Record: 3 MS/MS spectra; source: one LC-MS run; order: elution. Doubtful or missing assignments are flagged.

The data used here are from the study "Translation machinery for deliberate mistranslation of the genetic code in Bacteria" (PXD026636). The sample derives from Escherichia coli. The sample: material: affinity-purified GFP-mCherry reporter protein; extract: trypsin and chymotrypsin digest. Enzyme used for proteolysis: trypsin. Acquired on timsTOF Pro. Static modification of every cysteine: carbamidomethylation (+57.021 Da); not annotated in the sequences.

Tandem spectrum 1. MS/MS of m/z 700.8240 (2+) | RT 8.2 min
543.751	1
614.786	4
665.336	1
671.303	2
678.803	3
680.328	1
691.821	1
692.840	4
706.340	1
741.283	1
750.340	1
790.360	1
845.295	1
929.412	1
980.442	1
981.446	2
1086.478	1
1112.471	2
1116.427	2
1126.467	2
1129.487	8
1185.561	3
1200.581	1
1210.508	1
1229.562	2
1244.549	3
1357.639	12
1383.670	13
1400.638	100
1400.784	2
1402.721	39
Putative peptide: NAFSGLYGSDNQK (possible)
Marked peaks:
981.446,y9
1126.467,b11
691.821,precursor-H2O++
1400.638,precursor

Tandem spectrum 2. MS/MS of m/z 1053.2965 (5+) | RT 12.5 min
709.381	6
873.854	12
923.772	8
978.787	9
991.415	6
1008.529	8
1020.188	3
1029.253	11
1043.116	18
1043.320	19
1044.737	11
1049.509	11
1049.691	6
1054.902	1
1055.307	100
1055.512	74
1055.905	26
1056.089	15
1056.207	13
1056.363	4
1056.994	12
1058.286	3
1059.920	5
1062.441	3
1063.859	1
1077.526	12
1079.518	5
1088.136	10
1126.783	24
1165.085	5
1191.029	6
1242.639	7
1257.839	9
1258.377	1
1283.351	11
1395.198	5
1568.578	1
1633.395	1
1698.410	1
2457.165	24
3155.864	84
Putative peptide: no reliable match

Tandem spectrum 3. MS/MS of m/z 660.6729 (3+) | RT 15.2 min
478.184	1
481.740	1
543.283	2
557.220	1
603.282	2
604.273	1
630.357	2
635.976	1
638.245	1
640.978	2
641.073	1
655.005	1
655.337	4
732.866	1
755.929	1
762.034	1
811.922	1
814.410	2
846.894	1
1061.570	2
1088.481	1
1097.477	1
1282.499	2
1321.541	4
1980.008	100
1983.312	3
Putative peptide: none found